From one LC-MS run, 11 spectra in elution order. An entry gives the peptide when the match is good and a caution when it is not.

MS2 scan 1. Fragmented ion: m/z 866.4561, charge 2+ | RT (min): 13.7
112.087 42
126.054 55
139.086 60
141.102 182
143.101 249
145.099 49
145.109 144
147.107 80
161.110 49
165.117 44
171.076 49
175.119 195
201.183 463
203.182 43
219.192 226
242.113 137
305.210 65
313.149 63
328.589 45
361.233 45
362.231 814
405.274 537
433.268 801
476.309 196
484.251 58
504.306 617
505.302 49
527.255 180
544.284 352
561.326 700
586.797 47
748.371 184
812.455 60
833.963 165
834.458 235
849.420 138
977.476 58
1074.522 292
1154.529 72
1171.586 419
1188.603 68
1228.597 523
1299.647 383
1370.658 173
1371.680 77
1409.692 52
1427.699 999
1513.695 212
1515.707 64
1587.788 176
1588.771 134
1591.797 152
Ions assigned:
y1 +R 175.119
y6 544.284
y8 +GF 748.371
y9 +T 849.420
y11 +GA 977.476
y12 +P 1074.522
y13 +P 1171.586
y14 +G 1228.597
y15 +A 1299.647
y16 +A 1370.658
b1 +[iTRAQ8plex]-G 362.231
b2 +A 433.268
b3 +A 504.306
b4 +G 561.326
b7 +PPG 812.455
y6-NH3 527.255
a2 405.274
a3 476.309
int P[Oxidation]G 171.076
int P[Oxidation]GA 242.113
int P[Oxidation]GAA 313.149
imm(R-NH3) 112.087
whole tag 305.210
Interpretation: [iTRAQ8plex]-GAAGPPGATGFP[Oxidation]GAAGR
Match probability: 0.70

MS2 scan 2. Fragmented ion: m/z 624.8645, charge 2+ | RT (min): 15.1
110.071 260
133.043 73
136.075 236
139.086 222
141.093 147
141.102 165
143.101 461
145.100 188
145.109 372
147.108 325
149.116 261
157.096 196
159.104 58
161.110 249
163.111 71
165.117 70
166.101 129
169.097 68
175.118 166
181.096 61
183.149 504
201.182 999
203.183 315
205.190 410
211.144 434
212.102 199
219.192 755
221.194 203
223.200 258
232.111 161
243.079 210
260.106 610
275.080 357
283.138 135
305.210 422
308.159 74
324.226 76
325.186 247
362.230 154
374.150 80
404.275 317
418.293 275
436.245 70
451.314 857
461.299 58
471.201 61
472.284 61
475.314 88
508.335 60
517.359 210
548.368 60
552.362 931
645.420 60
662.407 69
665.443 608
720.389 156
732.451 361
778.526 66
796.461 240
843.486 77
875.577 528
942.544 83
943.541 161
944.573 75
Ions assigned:
y1 +K[iTRAQ8plex] 451.314
y2 +T 552.362
y3 +I 665.443
y4 +I 778.526
y5 +P 875.577
b2 +VC[Carbamidomethyl] 260.106
b3 +N 374.150
b4 +P 471.201
a2 232.111
int PII 324.226
int NPI 325.186
imm(C(cam)) 133.043
whole tag 305.210
Interpretation: VC[Carbamidomethyl]NPIITK[iTRAQ8plex]
Match probability: 0.99
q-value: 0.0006

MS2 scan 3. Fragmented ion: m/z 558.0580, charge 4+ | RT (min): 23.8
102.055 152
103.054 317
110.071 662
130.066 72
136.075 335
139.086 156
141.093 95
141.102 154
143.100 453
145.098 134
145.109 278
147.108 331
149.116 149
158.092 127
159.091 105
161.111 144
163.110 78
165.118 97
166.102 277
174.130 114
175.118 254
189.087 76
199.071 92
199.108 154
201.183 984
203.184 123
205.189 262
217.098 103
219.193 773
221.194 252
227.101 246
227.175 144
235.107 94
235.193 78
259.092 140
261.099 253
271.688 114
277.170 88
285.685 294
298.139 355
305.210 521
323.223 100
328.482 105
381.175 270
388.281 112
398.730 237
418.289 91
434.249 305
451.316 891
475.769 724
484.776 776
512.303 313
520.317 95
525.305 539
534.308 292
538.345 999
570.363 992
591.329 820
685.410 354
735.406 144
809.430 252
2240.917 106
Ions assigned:
y1 +K[iTRAQ8plex] 451.316
y2 +S 538.345
y3 +F 685.410
b2 +K[iTRAQ8plex]H 570.363
b2++ 285.685
b4++ +PE 398.730
b5++ +A 434.249
b6++ +T 484.776
b7++ +V 534.308
b8++ +N 591.329
b2-NH3++ 277.170
b6-H2O++ 475.769
b7-H2O++ 525.305
int PE-CO 199.108
int PE 227.101
int FS 235.107
int PEA 298.139
imm(E) 102.055
imm(H) 110.071
whole tag 305.210
Interpretation: K[iTRAQ8plex]HPEATVNFSEFSK[iTRAQ8plex]
Match probability: 0.75
Could also be: [iTRAQ8plex]-KHPEATVNFSEFSK[iTRAQ8plex] 0.25

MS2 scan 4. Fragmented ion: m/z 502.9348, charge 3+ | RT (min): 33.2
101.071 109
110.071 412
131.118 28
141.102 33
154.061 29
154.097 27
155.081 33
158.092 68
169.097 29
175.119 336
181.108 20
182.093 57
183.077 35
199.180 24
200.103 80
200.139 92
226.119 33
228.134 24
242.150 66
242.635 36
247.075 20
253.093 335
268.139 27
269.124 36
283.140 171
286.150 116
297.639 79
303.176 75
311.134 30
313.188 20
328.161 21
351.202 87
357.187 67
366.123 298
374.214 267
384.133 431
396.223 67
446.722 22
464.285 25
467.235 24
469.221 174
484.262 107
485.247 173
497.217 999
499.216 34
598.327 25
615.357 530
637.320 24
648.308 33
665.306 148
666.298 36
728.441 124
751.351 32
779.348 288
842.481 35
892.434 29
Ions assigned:
y1 +R 175.119
y2 +Q 303.176
y3 +A 374.214
y5 +LQ 615.357
y6 +L 728.441
y7 +N 842.481
b2 +HD 253.093
b3 +M 384.133
b4 +L 497.217
b5++ +P 297.639
b6 +A 665.306
b7 +N 779.348
b8 +L 892.434
b8++ 446.722
y1-NH3 158.092
y2-NH3 286.150
y3-NH3 357.187
y4-H2O 484.262
y4-NH3 485.247
y5-NH3 598.327
b3-H2O 366.123
a4 469.221
a7 751.351
int PA-CO 141.102
int PA 169.097
int QA 200.103
int NL-CO 200.139
int NL 228.134
int LQ 242.150
int DM 247.075
int PAN 283.140
int LQA 313.188
int QAQ 328.161
int LPAN 396.223
imm(Q) 101.071
imm(H) 110.071
Interpretation: HDMLPANLLQAQR
Match probability: 0.90
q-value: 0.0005; Source protein: 6-phosphogluconate dehydrogenase, decarboxylating (6GPD, A0A140ZY65)

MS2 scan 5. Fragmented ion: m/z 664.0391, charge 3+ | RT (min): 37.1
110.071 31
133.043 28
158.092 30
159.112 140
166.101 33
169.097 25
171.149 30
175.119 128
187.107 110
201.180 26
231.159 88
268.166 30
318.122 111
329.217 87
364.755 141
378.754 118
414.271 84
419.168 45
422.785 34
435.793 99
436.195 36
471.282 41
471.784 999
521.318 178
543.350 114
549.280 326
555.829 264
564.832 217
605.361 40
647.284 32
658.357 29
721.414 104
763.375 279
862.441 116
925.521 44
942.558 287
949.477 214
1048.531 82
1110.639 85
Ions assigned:
y1 +R 175.119
y3 +TC[Carbamidomethyl] 436.195
y4 +L 549.280
y6 +VD 763.375
y7 +V 862.441
y8 +S 949.477
y9 +V 1048.531
b1++ +[iTRAQ8plex]-R 231.159
b3++ +VP 329.217
b4++ +V 378.754
b5++ +A 414.271
b6 +D 942.558
b6++ 471.784
b7++ +V 521.318
b8++ +S 564.832
b11++ +VVD 721.414
y1-NH3 158.092
y2-NH3 318.122
y3-NH3 419.168
y5-NH3 647.284
b2-NH3 543.350
b6-NH3 925.521
b8-H2O 1110.639
b8-H2O++ 555.829
b9-H2O++ 605.361
parent-NH3+++ 658.357
int VS-CO 159.112
int VS-H2O 169.097
int VS 187.107
int PVA 268.166
imm(C(cam)) 133.043
Interpretation: [iTRAQ8plex]-RVPVADVSVVDLTC[Carbamidomethyl]R
Match probability: 0.99
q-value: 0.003

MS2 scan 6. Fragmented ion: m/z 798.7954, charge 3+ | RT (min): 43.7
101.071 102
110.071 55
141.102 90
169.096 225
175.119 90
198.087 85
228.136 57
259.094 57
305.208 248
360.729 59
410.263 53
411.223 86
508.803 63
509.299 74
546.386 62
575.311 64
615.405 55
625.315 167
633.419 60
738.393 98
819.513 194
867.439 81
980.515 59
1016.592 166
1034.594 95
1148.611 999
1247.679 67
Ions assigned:
y1 +R 175.119
y5 625.315
y6 +I 738.393
y7 +E 867.439
y8 +L 980.515
y10 +PA 1148.611
y11 +V 1247.679
b2 +K[iTRAQ8plex]I 546.386
b3 +S 633.419
b4++ +S 360.729
b5 +V 819.513
b5++ 410.263
b7 +QS 1034.594
b3-H2O 615.405
b7-H2O 1016.592
b7-H2O++ 508.803
b7-NH3++ 509.299
int PA-CO 141.102
int PA 169.096
int PALE 411.223
imm(Q) 101.071
imm(H) 110.071
whole tag 305.208
Interpretation: K[iTRAQ8plex]ISSVQSIVPALEIANQHR
Match probability: 0.70
Could also be: [iTRAQ8plex]-KISSVQSIVPALEIANQHR 0.25
Source protein: 60 kDa heat shock protein, mitochondrial (hsp60, E7D7N6)

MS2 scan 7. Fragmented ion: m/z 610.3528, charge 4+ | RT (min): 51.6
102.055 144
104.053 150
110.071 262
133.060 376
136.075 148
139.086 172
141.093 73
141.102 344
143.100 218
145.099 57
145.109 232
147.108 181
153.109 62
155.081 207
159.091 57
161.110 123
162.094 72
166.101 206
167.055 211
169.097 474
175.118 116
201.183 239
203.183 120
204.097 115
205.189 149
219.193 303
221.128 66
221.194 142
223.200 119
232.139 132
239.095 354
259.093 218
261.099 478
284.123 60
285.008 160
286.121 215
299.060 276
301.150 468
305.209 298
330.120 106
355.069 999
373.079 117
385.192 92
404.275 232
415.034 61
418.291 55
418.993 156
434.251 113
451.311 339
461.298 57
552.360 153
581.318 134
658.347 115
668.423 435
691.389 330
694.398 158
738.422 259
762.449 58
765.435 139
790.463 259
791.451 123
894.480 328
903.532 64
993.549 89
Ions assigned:
y1 +N 133.060
y2 +A 204.097
y3 +P 301.150
b1 +[iTRAQ8plex]-V 404.275
b4 +ETG 691.389
b5 +V 790.463
b7++ +LK[iTRAQ8plex] 668.423
y3-NH3 284.123
imm(E) 102.055
imm(M) 104.053
whole tag 305.209
Interpretation: [iTRAQ8plex]-VETGVLK[iTRAQ8plex]PGMVVTFAPAN
Match probability: 0.90

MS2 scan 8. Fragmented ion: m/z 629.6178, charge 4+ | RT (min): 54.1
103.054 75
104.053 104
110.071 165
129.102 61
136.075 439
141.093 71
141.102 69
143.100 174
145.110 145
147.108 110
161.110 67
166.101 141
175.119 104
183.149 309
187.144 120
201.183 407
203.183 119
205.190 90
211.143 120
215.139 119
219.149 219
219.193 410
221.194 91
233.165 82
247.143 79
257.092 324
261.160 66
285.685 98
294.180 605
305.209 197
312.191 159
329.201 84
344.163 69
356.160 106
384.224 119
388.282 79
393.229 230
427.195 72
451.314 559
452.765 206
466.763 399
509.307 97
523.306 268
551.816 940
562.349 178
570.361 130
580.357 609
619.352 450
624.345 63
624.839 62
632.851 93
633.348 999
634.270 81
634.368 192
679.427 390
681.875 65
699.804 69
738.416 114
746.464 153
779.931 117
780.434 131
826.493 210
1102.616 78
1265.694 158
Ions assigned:
y1 +K[iTRAQ8plex] 451.314
y2 +E 580.357
y3 +V 679.427
y4 +F 826.493
b2 +K[iTRAQ8plex]H 570.361
b2++ 285.685
b3++ +S 329.201
b4++ +Q 393.229
b5++ +F 466.763
b6++ +I 523.306
b7 +G 1102.616
b7++ 551.816
b8 +Y 1265.694
b8++ 633.348
b9++ +P 681.875
b10++ +I 738.416
y2-H2O 562.349
b4-H2O++ 384.224
b8-H2O++ 624.345
b8-NH3++ 624.839
b11-H2O++ 779.931
int PI-CO 183.149
int IT-CO 187.144
int PI 211.143
int IT 215.139
int FV-CO 219.149
int FI-CO 233.165
int FV 247.143
int FI 261.160
int PIT-H2O 294.180
int PIT 312.191
imm(H) 110.071
imm(Y) 136.075
whole tag 305.209
b11-H2O++ 13C 780.434
Interpretation: K[iTRAQ8plex]HSQFIGYPITLFVEK[iTRAQ8plex]
Match probability: 0.60
Could also be: [iTRAQ8plex]-KHSQFIGYPITLFVEK[iTRAQ8plex] 0.40
Source protein: Heat shock protein 90 (Hsp90, B8YDB9)

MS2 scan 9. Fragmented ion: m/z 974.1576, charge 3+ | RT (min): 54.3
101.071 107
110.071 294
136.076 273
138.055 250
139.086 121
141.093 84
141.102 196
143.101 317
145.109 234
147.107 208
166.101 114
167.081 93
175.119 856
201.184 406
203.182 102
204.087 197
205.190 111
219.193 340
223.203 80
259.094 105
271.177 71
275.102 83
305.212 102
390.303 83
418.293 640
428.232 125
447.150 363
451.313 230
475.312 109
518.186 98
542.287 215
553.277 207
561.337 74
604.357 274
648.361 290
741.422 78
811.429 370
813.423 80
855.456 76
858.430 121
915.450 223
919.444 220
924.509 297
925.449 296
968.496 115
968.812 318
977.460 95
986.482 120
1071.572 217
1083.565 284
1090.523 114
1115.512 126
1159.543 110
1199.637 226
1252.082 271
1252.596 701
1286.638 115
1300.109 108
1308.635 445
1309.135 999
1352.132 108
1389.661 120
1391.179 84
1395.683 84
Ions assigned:
y1 +R 175.119
y5 561.337
y6 +S 648.361
y7 +Y 811.429
y8 +I 924.509
y9 +F 1071.572
y10 +Q 1199.637
y16++ 919.444
y19++ +NID 1090.523
y22++ +GEH 1252.082
b1 +[iTRAQ8plex]-L 418.293
b2 +G 475.312
b3 +E 604.357
b4 +H 741.422
b5 +N 855.456
b5++ 428.232
b7 +ID 1083.565
b7++ 542.287
b14++ 925.449
y2-NH3 271.177
a1 390.303
imm(Q) 101.071
imm(H) 110.071
imm(Y) 136.076
whole tag 305.212
Interpretation: [iTRAQ8plex]-LGEHNIDVTEGTEQFIYSSSVIR with a sodium ion in place of a proton (+21.982 Da); the site is not settled
Match probability: 0.90
Source protein: trypsin (A0A219KP13)

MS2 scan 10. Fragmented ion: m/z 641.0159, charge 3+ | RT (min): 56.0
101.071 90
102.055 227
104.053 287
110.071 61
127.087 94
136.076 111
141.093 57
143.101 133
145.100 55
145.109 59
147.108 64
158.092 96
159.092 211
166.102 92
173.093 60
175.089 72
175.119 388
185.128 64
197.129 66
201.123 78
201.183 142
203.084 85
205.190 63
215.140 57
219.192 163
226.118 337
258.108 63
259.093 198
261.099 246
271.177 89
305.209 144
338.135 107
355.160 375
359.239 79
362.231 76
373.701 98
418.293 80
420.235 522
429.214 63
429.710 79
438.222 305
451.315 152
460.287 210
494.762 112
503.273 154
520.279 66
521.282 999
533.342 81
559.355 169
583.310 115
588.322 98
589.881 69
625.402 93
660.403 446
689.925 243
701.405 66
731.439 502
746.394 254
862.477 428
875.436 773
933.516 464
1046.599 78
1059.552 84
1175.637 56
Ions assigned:
y1 +R 175.119
y3 +AL 359.239
y4 +T 460.287
y5 +V 559.355
y6 +T 660.403
y7 +A 731.439
y8 +M 862.477
y9 +A 933.516
y10 +I 1046.599
y11 +E 1175.637
y11++ 588.322
b1 +[iTRAQ8plex]-N[Deamidated] 420.235
b2 +T 521.282
b4 +PQ 746.394
b5 +E 875.436
b7 +IA 1059.552
y1-NH3 158.092
y2-NH3 271.177
b2-H2O 503.273
int AT 173.093
int AM-CO 175.089
int IA 185.128
int TV 201.123
int AM 203.084
int PQ 226.118
int QE 258.108
int PQE 355.160
imm(Q) 101.071
imm(E) 102.055
imm(M) 104.053
whole tag 305.209
Interpretation: [iTRAQ8plex]-N[Deamidated]TPQEIAMATVTALR
Match probability: 0.99
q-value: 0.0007; Source protein: Fructose-bisphosphate aldolase (A0A162BDB6)

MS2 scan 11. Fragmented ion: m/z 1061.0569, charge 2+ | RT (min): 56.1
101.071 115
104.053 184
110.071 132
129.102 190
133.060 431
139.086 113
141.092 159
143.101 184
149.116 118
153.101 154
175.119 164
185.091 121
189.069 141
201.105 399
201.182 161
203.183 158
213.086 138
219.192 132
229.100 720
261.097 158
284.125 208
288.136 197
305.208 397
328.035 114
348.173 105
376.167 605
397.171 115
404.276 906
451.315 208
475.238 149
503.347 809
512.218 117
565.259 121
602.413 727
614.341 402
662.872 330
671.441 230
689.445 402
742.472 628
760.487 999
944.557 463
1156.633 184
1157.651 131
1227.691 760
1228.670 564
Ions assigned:
y1 +N 133.060
b1 +[iTRAQ8plex]-V 404.276
b2 +V 503.347
b3 +V 602.413
b4 +S 689.445
b5 +A 760.487
b7 +PS 944.557
b9 +PD 1156.633
b10 +A 1227.691
b4-H2O 671.441
b5-H2O 742.472
int PS 185.091
int MG 189.069
int PM-CO 201.105
int PD 213.086
int PM 229.100
int PDA 284.125
int VMG 288.136
int PMF 376.167
int PSPD 397.171
int PSPDAP 565.259
imm(M) 104.053
whole tag 305.208
Interpretation: [iTRAQ8plex]-VVVSAPSPDAPMFVMGVN
Match probability: 0.99
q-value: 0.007; Source protein: glyceraldehyde-3-phosphate dehydrogenase (phosphorylating) (GAPDH, F8QMS9)

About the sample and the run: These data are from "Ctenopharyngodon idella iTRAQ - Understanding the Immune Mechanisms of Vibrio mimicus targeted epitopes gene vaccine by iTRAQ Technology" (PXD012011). This one is from Ctenopharyngodon idella. Grass carp were immunised with a targeted-epitope gene vaccine against Vibrio mimicus and the host proteome was compared with a control using iTRAQ labelling. The samples were the same as those used for RNA sequencing. The digesting enzyme was trypsin. MS instrument: Q Exactive.